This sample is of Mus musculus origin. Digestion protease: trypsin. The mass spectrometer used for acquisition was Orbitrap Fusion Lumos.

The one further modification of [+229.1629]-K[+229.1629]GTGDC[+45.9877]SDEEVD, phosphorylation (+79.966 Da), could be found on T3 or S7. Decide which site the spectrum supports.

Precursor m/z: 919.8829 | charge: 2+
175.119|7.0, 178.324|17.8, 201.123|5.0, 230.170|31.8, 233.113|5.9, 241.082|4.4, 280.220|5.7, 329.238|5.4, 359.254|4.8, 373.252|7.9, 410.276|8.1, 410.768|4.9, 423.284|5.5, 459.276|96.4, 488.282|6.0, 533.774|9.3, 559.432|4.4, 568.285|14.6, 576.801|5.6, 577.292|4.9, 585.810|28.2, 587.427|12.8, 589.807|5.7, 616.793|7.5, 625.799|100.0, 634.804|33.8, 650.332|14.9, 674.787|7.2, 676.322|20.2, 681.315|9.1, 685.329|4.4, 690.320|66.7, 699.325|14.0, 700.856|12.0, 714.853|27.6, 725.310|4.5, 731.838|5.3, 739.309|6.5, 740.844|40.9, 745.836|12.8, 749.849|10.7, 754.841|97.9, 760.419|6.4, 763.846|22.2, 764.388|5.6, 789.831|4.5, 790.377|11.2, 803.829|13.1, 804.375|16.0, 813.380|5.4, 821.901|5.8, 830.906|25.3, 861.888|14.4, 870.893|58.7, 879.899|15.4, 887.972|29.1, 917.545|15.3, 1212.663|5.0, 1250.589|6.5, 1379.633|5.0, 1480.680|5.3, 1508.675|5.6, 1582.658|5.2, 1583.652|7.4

The ions b6 2+ at 533.774 and b5 at 917.545 fit S7 and not T3. The modified residue is S7: [+229.1629]-K[+229.1629]GTGDC[+45.9877]S[+79.9663]DEEVD.

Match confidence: 99%
Ions assigned:
m/z 233.113: y2 +VD
m/z 587.427: b1 +[+229.1629]-K[+229.1629]
m/z 917.545: b5
m/z 533.774: b6 2+ +C[+45.9877]
m/z 674.787: b8 2+ +S[+79.9663]D
m/z 739.309: b9 2+ +E
m/z 803.829: b10 2+ +E
m/z 568.285: b7-H3PO4 2+
m/z 1250.589: b8-H3PO4
m/z 625.799: b8-H3PO4 2+
m/z 1379.633: b9-H3PO4
m/z 690.320: b9-H3PO4 2+
m/z 1508.675: b10-H3PO4
m/z 754.841: b10-H3PO4 2+
m/z 804.375: b11-H3PO4 2+
m/z 559.432: a1
m/z 870.893: p-H3PO4 2+
m/z 230.170: whole tag